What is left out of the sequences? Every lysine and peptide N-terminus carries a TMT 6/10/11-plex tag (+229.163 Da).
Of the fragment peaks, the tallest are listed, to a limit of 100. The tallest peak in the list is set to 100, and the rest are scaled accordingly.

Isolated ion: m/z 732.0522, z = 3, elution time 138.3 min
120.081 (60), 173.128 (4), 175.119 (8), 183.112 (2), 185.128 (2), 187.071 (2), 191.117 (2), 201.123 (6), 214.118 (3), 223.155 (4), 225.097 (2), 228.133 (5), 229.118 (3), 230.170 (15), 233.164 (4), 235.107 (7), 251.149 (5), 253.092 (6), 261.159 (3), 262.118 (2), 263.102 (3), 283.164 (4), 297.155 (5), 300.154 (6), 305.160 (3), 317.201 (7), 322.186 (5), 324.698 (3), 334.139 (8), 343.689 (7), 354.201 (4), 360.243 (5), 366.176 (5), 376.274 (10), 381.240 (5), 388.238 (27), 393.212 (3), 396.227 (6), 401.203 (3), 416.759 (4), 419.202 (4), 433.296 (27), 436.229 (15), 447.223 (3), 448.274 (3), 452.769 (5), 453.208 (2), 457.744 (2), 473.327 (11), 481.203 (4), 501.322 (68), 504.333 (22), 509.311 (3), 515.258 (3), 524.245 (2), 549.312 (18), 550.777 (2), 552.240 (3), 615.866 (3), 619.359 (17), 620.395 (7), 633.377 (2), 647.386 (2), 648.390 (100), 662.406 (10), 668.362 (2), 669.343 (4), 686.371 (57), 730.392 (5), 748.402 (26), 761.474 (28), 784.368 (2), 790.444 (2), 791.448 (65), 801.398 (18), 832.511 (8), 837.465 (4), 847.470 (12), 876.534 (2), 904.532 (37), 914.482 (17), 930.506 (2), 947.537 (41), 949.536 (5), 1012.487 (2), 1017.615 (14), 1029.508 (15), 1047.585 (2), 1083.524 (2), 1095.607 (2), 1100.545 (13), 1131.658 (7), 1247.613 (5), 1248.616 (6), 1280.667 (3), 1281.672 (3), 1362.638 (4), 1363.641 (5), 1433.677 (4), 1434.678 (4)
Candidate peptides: {"SAIFLADFADLDHINFR": "99%"}
Modified residues: only the fixed ones; Formula: C99[13C]4H153N24[15N]O28; Share of listed intensity explained: 67%; Cleavages seen: 16 of 16; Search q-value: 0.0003; Order not fixed by the main ion series: none
Annotation: imm(F) at 120.081, y1 at 175.119, internal AI at 185.128, internal AD at 187.071, internal DL-CO at 201.123, internal HI-CO at 223.155, internal DH-CO at 225.097, internal IN at 228.133, internal DL at 229.118, whole tag at 230.170, internal IF-CO at 233.164, internal DF-CO at 235.107, internal HI at 251.149, internal DH at 253.092, internal IF at 261.159, internal NF at 262.118, internal DF at 263.102, internal LAD at 300.154, y2-NH3 at 305.160, b1 at 317.201, y2 at 322.186, internal ADF at 334.139, y5^2+ at 343.689, a2 at 360.243, internal LDH at 366.176, b2 at 388.238, y6^2+ at 401.203, y3-NH3 at 419.202, y3 at 436.229, internal FLAD at 447.223, y7^2+ at 457.744, a3 at 473.327, internal DLDH at 481.203, b3 at 501.322, y8^2+ at 515.258, y4 at 549.312, y9^2+ at 550.777, a4 at 620.395, b4 at 648.390, y5-NH3 at 669.343, y5 at 686.371, b5 at 761.474, y6-NH3 at 784.368, y6 at 801.398, b6 at 832.511, y7 at 914.482, b7 at 947.537, y8-NH3 at 1012.487, y8 at 1029.508, y9-NH3 at 1083.524, y9 at 1100.545, y10 at 1247.613, y10 M+1 at 1248.616, b10 at 1280.667, b10 M+1 at 1281.672, y11 at 1362.638, y11 M+1 at 1363.641, y12 at 1433.677, y12 M+1 at 1434.678

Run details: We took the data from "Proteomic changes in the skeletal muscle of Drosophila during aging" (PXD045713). The sample analysed here came from Drosophila melanogaster. Conditions of this sample: run type: fraction series; strain: w1118; material: thorax (skeletal muscle), male; mixed conditions: age 1 week and 8 weeks; fraction: 3. Cleavage enzyme: trypsin. Acquisition: HCD on Orbitrap Fusion.